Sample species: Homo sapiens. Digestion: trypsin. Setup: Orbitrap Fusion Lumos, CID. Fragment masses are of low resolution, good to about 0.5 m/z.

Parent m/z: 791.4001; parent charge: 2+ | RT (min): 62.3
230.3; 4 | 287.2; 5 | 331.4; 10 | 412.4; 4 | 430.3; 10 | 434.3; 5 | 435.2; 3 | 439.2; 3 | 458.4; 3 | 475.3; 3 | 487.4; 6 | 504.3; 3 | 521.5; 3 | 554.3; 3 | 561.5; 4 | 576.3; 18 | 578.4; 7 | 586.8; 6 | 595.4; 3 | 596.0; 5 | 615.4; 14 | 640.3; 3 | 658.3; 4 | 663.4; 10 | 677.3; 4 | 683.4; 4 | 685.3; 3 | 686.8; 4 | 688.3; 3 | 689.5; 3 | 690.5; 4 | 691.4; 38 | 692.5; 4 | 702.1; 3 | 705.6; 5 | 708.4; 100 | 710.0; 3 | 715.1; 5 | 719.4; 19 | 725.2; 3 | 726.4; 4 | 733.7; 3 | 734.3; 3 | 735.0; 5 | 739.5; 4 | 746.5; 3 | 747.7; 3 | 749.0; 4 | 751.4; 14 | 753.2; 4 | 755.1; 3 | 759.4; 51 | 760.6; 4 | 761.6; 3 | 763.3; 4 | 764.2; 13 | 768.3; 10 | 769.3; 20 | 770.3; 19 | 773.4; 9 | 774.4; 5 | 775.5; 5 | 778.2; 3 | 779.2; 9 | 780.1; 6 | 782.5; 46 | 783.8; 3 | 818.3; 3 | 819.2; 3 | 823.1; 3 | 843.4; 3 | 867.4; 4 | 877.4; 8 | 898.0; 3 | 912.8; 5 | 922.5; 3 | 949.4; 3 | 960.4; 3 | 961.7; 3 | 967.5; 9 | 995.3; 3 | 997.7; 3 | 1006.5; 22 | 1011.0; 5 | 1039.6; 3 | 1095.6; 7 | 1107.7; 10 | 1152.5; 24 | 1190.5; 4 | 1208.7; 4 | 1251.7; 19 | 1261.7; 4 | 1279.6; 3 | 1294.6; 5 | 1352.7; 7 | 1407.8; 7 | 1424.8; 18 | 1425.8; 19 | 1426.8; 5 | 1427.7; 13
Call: (+229.16)-TVGQC(+45.99)LETTAQR
Certainty: near certain
PTMs: a TMT 6/10/11-plex tag on the N-terminus and methylthio (MMTS) blocking on C5 | Formula: C61[13C]4H113N18[15N]O22S2 | Explained intensity: 29% | Backbone bonds with an ion: 11 of 11 | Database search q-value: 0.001 | Measured neutral mass: 1580.786 Da
Ion assignments:
331.4	b1
412.4	b2-H2O
430.3	b2
475.3	y4
487.4	b3
576.3	y5
615.4	b4
746.5	b5-H2O
764.2	b5
782.5	prec-H2O++
877.4	b6
949.4	y8-H2O
967.5	y8
1006.5	b7
1095.6	y9
1107.7	b8
1152.5	y10
1190.5	b9-H2O
1208.7	b9
1251.7	y11
1279.6	b10
1407.8	b11